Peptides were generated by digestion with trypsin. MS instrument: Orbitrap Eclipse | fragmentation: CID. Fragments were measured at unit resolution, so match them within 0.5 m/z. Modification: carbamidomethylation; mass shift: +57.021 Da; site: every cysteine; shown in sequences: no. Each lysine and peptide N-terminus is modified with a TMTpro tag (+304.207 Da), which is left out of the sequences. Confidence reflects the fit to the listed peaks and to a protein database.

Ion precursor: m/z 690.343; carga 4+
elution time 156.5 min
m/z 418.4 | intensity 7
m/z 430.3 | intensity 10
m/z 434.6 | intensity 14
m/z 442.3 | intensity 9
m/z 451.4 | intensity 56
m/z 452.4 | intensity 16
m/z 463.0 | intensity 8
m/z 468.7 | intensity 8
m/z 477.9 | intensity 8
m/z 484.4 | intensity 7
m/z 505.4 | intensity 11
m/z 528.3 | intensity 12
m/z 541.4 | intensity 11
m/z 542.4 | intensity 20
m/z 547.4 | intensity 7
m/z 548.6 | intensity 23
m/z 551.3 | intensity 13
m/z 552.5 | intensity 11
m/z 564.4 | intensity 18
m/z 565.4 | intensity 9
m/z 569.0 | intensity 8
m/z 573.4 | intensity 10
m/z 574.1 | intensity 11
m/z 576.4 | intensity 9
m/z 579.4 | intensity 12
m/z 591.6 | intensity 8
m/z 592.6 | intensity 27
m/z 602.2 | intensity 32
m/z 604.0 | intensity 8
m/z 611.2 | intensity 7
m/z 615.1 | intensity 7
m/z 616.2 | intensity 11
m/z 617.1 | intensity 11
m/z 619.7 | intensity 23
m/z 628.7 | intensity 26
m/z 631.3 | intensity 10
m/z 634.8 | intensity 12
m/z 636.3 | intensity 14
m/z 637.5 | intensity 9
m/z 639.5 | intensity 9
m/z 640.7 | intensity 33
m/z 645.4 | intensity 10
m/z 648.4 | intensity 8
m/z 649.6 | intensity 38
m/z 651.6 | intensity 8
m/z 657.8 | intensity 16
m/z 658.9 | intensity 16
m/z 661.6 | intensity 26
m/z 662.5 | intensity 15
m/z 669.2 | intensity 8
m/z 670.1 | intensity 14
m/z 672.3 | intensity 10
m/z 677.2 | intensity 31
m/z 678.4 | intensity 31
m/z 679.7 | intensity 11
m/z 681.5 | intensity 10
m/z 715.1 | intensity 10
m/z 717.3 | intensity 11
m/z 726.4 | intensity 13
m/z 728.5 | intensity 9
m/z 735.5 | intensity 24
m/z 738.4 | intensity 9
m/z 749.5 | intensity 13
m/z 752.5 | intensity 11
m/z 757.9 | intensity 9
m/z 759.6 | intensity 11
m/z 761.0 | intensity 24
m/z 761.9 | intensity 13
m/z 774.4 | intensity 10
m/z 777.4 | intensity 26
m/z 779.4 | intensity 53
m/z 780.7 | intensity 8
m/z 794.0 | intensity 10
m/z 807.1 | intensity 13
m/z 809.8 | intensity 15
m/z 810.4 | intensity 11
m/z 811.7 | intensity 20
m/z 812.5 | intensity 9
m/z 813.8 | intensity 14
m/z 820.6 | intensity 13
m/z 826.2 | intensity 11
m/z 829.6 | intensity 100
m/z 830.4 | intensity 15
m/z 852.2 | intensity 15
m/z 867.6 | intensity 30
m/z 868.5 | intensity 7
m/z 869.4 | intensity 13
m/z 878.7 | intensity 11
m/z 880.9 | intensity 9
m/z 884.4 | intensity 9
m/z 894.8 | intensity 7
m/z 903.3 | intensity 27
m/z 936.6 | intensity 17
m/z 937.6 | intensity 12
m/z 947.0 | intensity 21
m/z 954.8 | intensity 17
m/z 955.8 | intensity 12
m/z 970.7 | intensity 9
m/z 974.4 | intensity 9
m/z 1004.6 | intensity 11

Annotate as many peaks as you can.
m/z 829.6: y14²⁺
m/z 779.4: y13²⁺
m/z 867.6: b5
m/z 903.3: y15²⁺
m/z 592.6: b3
m/z 628.7: y10²⁺
m/z 954.8: b6
m/z 809.8: b12²⁺
m/z 955.8: b6 13C
m/z 505.4: b2
m/z 648.4: y5
m/z 418.4: b1
m/z 868.5: b5 13C

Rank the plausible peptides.
- LSSCDSFTSTINELNHCLSLR (90%)

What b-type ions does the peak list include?
b1, b2, b3, b5, b6 and b12.

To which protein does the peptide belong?
Bifunctional glutamate/proline--tRNA ligase (EPRS1, P07814), residues 89 to 109.

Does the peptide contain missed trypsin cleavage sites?
No missed sites.